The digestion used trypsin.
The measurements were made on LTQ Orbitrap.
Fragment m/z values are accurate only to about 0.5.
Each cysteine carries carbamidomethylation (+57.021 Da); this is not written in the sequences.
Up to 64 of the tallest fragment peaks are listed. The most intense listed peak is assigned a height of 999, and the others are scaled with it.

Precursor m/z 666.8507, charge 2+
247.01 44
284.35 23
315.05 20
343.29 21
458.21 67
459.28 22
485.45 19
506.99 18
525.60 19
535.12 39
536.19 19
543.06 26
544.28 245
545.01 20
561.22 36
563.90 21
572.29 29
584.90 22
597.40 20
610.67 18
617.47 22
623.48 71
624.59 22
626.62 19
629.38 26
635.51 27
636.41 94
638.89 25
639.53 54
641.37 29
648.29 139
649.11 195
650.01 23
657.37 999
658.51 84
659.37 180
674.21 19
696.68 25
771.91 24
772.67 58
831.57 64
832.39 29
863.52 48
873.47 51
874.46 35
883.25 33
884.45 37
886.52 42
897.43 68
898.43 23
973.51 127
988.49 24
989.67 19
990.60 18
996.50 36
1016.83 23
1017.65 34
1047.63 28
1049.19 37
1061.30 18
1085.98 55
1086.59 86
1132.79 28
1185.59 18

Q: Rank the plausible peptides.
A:
* VFISNIPYDMK(+6.02), 99%

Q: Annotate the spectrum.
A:
284.35	y2+
659.37	y5+
886.52	y7+
973.51	y8+
1086.59	y9+
617.47	y10++
561.22	b5+
641.37	y5-H2O+
544.28	b5-NH3+ or y4-H2O+

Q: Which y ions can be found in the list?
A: y2, y5, y7, y8, y9 and y10.